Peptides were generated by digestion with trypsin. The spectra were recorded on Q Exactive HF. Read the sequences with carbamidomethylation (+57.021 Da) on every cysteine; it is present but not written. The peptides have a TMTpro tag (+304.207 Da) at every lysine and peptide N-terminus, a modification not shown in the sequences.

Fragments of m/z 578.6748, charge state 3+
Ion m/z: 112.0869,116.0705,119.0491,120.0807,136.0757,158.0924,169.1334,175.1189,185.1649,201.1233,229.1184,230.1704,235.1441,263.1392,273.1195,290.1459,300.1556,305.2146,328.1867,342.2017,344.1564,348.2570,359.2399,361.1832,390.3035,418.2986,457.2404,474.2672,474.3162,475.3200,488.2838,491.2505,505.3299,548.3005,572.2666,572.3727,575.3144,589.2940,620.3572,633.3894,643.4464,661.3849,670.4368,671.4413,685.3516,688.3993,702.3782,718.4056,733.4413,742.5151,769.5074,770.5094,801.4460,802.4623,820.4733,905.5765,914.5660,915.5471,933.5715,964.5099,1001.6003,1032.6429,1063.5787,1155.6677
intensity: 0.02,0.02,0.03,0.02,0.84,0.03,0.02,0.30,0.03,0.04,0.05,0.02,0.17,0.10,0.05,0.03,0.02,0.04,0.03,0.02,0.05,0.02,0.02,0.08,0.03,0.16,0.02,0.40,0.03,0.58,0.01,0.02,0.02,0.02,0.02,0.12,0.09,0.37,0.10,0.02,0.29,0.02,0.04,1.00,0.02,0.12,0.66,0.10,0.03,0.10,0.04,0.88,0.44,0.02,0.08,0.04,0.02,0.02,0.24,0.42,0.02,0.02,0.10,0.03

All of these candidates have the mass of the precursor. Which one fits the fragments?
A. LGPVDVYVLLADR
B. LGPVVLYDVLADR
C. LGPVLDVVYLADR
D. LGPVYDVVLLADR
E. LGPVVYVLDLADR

Answer: E

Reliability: confident
Interpreted peaks: 112.0869 immonium R-NH3 | 136.0757 immonium Y | 158.0924 y_1-NH3 | 175.1189 y_1 | 201.1233 internal-LD-CO | 229.1184 internal-LD | 235.1441 internal-VY-CO | 263.1392 internal-VY | 273.1195 y_2-NH3 | 290.1459 y_2 | 300.1556 internal-DLA | 305.2146 whole tag | 328.1867 internal-VLD | 342.2017 internal-LDL | 344.1564 y_3-NH3 | 361.1832 y_3 | 390.3035 a_1 | 418.2986 b_1 | 457.2404 y_4-NH3 | 474.2672 y_4 | 475.3200 b_2 | 491.2505 internal-YVLD | 572.2666 y_5-NH3 | 572.3727 b_3 | 589.2940 y_5 | 643.4464 a_4 | 671.4413 b_4 | 685.3516 y_6-NH3 | 702.3782 y_6 | 742.5151 a_5 | 770.5094 b_5 | 801.4460 y_7 | 905.5765 a_6 | 933.5715 b_6 | 964.5099 y_8 | 1032.6429 b_7 | 1063.5787 y_9